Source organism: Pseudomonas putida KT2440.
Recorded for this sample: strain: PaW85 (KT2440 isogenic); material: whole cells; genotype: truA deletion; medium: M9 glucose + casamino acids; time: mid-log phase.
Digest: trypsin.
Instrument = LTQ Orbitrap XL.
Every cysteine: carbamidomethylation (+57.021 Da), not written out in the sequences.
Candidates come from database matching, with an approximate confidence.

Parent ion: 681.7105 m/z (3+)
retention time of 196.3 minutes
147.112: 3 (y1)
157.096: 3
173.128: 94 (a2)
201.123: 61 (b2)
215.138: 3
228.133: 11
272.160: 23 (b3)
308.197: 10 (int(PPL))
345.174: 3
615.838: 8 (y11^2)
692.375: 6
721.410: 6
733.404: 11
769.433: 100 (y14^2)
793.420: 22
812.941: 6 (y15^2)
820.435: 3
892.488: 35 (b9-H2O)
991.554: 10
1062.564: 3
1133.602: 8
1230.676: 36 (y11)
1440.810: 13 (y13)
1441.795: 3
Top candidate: SLAFSPPLPLVMTEKDAVK - probable
Modifications: none; Backbone bonds with an ion: 7 of 18; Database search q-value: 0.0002; Protein match: Tetraacyldisaccharide 4'-kinase (lpxK, Q88LM9); Residues: 278-296; Organism: Pseudomonas putida; Order not shown by the fragments: S1-L2, P7-L8, P9-V18